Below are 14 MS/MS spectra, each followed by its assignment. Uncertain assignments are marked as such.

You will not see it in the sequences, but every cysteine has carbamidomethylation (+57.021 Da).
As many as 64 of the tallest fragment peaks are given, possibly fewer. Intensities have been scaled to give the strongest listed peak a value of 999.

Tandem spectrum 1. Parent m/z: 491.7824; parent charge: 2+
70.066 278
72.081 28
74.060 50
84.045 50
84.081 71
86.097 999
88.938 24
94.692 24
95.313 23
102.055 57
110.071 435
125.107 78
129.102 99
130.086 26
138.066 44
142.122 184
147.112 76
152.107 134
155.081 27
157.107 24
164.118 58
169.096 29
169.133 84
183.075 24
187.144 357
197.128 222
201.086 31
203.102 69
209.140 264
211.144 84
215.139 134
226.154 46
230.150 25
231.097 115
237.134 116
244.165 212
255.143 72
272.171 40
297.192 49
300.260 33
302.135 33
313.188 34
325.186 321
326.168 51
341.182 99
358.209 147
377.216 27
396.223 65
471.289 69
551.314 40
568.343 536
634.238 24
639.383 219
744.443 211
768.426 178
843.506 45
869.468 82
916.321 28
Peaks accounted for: a1 at 74.060, immonium E-H2O at 84.045, immonium K-NH3 at 84.081, immonium L/I at 86.097, immonium E at 102.055, immonium H at 110.071, y1-H2O at 129.102, y1-NH3 at 130.086, y1 at 147.112, a2 at 187.144, b2-H2O at 197.128, b2 at 215.139, b3-H2O at 326.168, y5 at 639.383, y6 at 768.426
Peptide call: TLEEILHK
Est. probability: 30%

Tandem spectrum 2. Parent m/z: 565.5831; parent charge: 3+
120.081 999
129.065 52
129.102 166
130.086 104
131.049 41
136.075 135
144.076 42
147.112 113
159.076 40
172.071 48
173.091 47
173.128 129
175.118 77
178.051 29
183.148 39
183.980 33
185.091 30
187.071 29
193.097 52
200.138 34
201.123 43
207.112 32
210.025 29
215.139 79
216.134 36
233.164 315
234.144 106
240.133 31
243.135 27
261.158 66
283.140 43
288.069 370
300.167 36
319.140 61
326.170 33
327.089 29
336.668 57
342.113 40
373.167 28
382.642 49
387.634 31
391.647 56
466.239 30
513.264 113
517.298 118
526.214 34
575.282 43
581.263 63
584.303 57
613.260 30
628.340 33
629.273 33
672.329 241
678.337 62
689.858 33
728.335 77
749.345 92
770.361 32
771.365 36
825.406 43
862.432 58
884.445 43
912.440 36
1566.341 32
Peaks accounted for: none
Peptide call: no reliable match

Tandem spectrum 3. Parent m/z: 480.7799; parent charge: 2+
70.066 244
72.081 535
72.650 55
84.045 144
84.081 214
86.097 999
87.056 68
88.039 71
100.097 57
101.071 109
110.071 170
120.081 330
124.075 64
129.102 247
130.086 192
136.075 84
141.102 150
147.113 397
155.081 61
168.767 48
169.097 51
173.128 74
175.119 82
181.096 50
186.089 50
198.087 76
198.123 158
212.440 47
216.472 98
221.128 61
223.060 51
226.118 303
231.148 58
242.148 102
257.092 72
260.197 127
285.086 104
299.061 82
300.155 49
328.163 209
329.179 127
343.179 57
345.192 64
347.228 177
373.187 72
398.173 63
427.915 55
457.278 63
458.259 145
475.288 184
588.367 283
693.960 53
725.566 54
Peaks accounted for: immonium E-H2O at 84.045, immonium K-NH3 at 84.081, immonium L/I at 86.097, immonium Q at 101.071, y1-H2O at 129.102, y1-NH3 at 130.086, y1 at 147.113, y2 at 260.197, internal SIQ at 329.179, a3 at 345.192, y3 at 347.228, b3 at 373.187, y4-H2O at 457.278, y4-NH3 at 458.259, y4 at 475.288, y5 at 588.367
Peptide call: ERSIQSLK
Est. probability: 80%

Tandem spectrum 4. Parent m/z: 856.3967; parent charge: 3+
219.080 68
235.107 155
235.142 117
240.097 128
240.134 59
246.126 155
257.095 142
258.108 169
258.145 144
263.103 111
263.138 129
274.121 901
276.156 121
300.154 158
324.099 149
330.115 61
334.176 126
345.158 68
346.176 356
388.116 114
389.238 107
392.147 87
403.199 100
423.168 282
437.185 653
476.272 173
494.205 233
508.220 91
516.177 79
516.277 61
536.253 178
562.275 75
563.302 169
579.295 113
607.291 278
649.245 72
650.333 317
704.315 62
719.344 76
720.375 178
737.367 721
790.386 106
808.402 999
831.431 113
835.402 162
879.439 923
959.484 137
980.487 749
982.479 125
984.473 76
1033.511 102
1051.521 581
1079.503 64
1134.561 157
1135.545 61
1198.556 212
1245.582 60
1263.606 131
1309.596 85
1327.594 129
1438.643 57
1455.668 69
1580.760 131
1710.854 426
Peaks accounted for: none
Peptide call: unknown

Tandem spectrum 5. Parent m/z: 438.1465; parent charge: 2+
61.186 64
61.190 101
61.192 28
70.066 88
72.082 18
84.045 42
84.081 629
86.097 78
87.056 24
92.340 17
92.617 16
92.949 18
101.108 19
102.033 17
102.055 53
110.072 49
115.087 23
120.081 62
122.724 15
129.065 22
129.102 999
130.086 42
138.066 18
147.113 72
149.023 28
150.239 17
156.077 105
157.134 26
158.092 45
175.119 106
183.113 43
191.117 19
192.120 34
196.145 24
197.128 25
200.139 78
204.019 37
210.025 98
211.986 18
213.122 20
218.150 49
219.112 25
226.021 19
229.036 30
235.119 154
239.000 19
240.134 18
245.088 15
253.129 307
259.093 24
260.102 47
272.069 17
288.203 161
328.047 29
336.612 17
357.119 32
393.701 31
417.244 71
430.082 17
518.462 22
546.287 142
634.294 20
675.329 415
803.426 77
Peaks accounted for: none
Peptide call: no confident match

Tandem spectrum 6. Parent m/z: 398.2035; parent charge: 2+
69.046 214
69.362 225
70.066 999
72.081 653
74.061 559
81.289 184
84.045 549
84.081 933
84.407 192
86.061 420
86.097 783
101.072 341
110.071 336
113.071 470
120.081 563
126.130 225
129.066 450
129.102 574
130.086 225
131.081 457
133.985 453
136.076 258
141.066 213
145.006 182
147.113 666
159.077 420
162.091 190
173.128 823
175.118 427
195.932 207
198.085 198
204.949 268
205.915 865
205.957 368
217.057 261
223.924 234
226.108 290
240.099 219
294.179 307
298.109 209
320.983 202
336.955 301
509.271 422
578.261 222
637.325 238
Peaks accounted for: immonium T at 74.061, immonium K-NH3 at 84.081, immonium F at 120.081, y1-H2O at 129.102, y1-NH3 at 130.086, a2 at 131.081, b2-H2O at 141.066, y1 at 147.113, b2 at 159.077, b3-H2O at 198.085, y2 at 294.179, y5 at 509.271, y7 at 637.325
Peptide call: GTGAAGSFK
Est. probability: 75%

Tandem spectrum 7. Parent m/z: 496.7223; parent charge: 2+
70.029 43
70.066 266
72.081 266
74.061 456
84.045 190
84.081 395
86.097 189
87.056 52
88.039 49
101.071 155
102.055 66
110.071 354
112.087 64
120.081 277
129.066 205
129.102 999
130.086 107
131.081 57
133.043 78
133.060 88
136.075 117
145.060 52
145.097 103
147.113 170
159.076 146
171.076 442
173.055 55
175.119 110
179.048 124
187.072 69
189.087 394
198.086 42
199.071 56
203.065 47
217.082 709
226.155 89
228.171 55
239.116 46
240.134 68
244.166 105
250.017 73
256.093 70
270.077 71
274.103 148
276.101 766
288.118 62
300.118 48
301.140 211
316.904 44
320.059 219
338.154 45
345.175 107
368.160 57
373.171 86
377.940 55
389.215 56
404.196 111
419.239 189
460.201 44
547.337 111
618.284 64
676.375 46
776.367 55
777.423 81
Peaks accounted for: none
Peptide call: unidentified

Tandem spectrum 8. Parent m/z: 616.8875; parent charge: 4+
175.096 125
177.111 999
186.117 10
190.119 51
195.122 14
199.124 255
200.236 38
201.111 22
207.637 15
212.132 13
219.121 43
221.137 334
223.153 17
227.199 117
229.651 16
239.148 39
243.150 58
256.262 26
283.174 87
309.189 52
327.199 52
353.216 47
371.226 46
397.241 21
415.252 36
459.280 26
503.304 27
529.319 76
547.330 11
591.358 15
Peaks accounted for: none
Peptide call: no confident match

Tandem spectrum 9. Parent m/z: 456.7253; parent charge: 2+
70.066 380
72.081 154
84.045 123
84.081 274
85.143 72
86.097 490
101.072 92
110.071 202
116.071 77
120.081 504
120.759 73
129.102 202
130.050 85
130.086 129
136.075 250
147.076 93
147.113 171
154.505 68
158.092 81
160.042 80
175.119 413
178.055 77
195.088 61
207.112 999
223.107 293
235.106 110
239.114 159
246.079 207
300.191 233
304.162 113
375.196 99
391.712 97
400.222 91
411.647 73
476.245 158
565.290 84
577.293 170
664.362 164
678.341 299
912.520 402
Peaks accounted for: immonium V at 72.081, immonium E-H2O at 84.045, immonium Y at 136.075, y1-NH3 at 158.092, y1 at 175.119, a2 at 207.112, b2 at 235.106, y2 at 304.162, y7++ at 375.196, y5 at 577.293, y6 at 678.341
Peptide call: YATSVSER
Est. probability: 85%
Matched intensity: 36%
Cleavages seen: 5 of 7
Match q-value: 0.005
Protein: Rab11 family-interacting protein 1 (Rab11fip1, Q3B7T9)
Taxon: Rattus norvegicus

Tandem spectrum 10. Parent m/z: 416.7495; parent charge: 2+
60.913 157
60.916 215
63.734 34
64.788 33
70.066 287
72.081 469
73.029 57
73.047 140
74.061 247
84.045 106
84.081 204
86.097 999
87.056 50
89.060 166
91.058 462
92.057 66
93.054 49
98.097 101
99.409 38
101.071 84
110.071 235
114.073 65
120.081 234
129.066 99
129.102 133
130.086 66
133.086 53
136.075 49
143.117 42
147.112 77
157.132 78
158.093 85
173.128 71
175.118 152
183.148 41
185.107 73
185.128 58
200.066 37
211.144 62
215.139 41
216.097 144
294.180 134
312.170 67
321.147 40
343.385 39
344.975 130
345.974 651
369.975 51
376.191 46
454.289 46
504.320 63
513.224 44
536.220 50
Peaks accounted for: immonium P at 70.066, a1 at 74.061, immonium K-NH3 at 84.081, immonium L/I at 86.097, immonium N at 87.056, immonium F at 120.081, y1-H2O at 129.102, y1-NH3 at 130.086, y1 at 147.112, b2 at 216.097, y2 at 294.180, y4 at 504.320
Peptide call: TNLPIFK
Est. probability: 55%

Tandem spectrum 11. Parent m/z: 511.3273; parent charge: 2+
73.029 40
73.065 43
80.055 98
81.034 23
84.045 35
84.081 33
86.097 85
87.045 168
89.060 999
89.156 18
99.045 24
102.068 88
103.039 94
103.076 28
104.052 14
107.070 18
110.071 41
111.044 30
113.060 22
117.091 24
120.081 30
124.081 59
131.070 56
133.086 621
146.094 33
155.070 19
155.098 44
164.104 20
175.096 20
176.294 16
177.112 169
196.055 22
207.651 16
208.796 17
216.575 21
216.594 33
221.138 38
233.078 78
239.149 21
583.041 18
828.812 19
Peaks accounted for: none
Peptide call: not identified

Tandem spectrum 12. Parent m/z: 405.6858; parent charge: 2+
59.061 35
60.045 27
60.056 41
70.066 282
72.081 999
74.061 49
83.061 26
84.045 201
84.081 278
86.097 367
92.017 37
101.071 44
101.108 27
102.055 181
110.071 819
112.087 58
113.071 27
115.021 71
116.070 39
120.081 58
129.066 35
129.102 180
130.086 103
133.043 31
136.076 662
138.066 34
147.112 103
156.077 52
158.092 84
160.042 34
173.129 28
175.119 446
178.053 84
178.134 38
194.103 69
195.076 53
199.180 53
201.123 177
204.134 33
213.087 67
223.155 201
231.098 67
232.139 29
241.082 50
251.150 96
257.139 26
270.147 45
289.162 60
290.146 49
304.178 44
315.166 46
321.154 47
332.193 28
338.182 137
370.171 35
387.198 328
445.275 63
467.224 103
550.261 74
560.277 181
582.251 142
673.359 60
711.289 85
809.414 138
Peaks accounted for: none
Peptide call: none found

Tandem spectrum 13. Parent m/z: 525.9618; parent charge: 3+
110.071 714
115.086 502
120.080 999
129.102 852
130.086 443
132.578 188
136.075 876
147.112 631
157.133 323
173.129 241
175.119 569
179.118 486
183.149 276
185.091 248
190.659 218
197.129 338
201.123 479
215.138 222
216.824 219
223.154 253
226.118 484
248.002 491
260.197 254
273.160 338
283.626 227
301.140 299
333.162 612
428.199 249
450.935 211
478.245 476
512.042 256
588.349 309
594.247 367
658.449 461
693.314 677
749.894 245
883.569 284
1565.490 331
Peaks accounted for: immonium H at 110.071, y1-H2O at 129.102, y1-NH3 at 130.086, y1 at 147.112, b3 at 226.118, y2 at 260.197, internal CAVP at 428.199, b6 at 594.247, y6 at 658.449, b7 at 693.314, y8 at 883.569
Peptide call: AGPHCAVPQLIATLK
Est. probability: 90%
Matched intensity: 35%
Cleavages seen: 6 of 14
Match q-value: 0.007
Protein: Platelet factor 4 (Pf4, P06765)
Taxon: Rattus norvegicus

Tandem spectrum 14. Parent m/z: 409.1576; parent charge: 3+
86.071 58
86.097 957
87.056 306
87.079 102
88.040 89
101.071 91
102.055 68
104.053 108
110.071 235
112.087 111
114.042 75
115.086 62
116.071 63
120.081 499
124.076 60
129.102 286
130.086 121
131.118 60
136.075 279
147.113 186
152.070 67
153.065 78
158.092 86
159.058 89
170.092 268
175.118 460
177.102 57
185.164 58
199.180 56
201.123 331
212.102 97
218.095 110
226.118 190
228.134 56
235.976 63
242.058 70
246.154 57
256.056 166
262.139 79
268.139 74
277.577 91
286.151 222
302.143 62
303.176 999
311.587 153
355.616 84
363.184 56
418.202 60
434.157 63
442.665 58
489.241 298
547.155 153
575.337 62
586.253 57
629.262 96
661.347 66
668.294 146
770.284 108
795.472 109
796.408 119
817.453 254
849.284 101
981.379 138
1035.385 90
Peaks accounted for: none
Peptide call: none found

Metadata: Sample source (organism): Rattus norvegicus. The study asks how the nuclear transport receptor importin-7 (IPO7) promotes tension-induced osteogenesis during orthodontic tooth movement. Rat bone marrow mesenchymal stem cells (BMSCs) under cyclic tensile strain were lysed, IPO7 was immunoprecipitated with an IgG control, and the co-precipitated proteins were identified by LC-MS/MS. The digesting enzyme was trypsin. The instrument used was Q Exactive. Fragments with a clear isotope pattern were recalculated as singly charged ions.